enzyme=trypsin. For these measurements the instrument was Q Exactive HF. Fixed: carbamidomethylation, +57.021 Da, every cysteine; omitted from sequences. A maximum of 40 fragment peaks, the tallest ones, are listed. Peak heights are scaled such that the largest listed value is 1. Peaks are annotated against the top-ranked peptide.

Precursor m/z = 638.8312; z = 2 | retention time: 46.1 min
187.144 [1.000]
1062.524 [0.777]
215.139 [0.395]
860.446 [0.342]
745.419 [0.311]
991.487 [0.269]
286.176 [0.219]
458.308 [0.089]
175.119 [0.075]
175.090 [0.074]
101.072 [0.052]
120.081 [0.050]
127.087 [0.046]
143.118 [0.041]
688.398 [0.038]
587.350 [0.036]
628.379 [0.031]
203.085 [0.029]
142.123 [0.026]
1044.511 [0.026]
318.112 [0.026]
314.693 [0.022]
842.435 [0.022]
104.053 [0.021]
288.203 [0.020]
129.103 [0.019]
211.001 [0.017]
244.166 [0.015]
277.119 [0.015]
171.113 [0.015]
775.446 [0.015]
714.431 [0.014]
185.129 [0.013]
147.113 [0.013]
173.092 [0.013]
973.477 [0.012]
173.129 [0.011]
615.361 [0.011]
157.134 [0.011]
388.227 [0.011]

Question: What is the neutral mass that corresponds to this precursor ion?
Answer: 1275.648 Da, which is the difference m/z − 1.00728 multiplied by 2.

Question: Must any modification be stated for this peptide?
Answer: None.

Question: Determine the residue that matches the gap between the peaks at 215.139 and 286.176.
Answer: The match is alanine (A): gap 71.037, residue mass 71.037.

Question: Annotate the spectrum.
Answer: imm(M) = 104.053, internal-GL-CO = 143.118, internal-IA-CO = 157.134, internal-GL = 171.113, internal-AM-CO = 175.090, y1 = 175.119, internal-IA = 185.129, a2 = 187.144, internal-AM = 203.085, b2 = 215.139, b3 = 286.176, y2 = 288.203, internal-AMD = 318.112, y4 = 458.308, y5 = 587.350, y6 = 688.398, y7 = 745.419, y8-H2O = 842.435, y8 = 860.446, y9-H2O = 973.477, y9 = 991.487, y10-H2O = 1044.511, y10 = 1062.524

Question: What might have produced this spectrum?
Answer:
  TIAMDGTEGLIR (prob. 0.99)

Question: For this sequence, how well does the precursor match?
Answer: The deviation from the calculated m/z of 638.8319 is -1.1 ppm.

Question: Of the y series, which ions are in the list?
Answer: y1, y2, y4, y5, y6, y7, y8, y9 and y10.